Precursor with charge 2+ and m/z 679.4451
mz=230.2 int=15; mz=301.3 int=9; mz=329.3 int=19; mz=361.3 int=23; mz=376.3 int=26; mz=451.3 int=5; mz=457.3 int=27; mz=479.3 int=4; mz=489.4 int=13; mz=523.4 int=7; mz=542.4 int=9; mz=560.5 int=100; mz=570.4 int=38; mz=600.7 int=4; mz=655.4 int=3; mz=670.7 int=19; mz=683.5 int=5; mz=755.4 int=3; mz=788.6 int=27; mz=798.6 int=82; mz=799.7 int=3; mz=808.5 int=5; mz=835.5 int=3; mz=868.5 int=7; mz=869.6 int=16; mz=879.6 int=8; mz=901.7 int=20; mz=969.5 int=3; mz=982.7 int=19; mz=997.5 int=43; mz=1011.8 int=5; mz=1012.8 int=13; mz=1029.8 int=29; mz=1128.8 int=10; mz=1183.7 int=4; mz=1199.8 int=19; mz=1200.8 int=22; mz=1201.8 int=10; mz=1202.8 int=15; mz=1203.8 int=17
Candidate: [TMT6plex]-VQLIDALK[TMT6plex]
Posterior probability: 0.99
Modified residues: a TMT 6/10/11-plex tag on the N-terminus and a TMT 6/10/11-plex tag on K8; Chemical formula: C57[13C]8H114N12[15N]2O16; Theoretical neutral mass: 1356.8746 Da; Mass error: +0.7 ppm; Intensity explained: 68%; Bond coverage: 7 of 7; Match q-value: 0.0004; Species: Homo sapiens; Precursor neutral mass: 1356.876 Da; Residues the ladder does not order: none
Ions assigned: 376.3 [y1], 489.4 [y2], 560.5 [y3], 788.6 [y5], 901.7 [y6], 451.3 [y6^2], 1029.8 [y7], 329.3 [b1], 457.3 [b2], 570.4 [b3], 683.5 [b4], 798.6 [b5], 869.6 [b6], 982.7 [b7], 1011.8 [y7-H2O], 1012.8 [y7-NH3], 301.3 [a1], 542.4 [a3 or y3-H2O], 670.7 [prec-H2O^2], 799.7 [b5+i]

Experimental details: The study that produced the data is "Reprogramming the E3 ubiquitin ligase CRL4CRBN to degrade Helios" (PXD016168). The sample under study is from Homo sapiens. Experimental condition: run type: fraction series; strain: Jurkat; material: cells; health: T-cell acute lymphoblastic leukemia cell line; time: 4 hours; tmt channels: vehicle (DMSO) x3, ALV1 1 µM, ALV2 1 µM; fraction: 12. Proteins were proteolysed with trypsin. MS instrument: Orbitrap Fusion Lumos | fragmentation: CID. Expect fragment mass errors of up to 0.5 m/z.